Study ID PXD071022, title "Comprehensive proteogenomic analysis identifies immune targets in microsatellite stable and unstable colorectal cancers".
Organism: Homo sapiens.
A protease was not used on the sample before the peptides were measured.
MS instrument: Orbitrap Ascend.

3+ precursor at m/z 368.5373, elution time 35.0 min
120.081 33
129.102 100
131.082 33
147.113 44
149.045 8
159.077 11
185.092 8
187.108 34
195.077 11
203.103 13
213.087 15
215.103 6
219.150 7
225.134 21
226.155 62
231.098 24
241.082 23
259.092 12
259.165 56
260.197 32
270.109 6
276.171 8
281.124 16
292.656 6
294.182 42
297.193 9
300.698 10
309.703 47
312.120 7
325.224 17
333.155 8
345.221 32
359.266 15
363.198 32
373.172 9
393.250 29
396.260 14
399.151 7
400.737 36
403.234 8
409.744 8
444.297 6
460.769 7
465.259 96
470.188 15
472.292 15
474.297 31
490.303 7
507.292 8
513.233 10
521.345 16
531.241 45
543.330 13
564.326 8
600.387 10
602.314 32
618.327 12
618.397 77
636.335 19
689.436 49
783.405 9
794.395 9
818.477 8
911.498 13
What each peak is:
147.113,y1
260.197,y2
359.266,y3
474.297,y4
159.077,b2
531.241,b5
373.172,b7++
129.102,y1-H2O
513.233,b5-H2O
131.082,a2
Possible sequences:
1. GTKEDVDVLK (very strong)
Chemical formula: C47H82N12O18 | Monoisotopic mass: 1102.5870 Da | Cleavages seen: 6 of 9 | Taxon: Homo sapiens | Residues the ladder does not order: G1-T2, K3-D5
Probable co-eluting peptide: GTEEAPKVFK, charge 3, m/z 369.20; its peaks: y2 294.182, y3 393.250, y4 521.345, y5 618.397, y6 689.436, y7 818.477